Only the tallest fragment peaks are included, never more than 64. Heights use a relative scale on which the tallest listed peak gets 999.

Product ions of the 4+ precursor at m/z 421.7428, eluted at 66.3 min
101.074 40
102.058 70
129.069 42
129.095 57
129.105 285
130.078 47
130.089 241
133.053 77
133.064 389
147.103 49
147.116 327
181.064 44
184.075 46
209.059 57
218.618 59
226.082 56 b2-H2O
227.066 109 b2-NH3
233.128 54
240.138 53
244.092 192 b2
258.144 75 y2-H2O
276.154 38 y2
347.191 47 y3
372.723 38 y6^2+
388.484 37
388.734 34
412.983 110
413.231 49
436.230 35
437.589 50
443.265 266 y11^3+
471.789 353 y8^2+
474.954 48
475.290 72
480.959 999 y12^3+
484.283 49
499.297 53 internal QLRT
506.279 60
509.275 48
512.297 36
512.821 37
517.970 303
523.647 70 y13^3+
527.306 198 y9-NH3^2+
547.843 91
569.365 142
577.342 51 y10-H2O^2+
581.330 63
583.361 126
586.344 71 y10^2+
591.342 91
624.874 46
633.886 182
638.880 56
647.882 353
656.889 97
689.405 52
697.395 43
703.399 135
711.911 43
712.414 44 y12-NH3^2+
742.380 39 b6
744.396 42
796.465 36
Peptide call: DQLRTQVVRLQAEK
Est. probability: 0.99
Modifications: none
Chemical formula: C71H126N24O23
Theoretical neutral mass: 1682.9428 Da
Intensity explained: 37%
Backbone bonds with an ion: 8 of 13
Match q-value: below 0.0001
Stretches of unproven order: T5-Q6, R9-Q11, E13-K14

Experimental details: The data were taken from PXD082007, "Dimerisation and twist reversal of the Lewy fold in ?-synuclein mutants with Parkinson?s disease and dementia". Organism(s): Homo sapiens. Experimental condition: material: brain; extract: sarkosyl-insoluble fraction; clinical group: Parkinson's disease; method: label-free LC-MS/MS, Q Exactive Plus. Protease: trypsin. Fragmentation was done with HCD.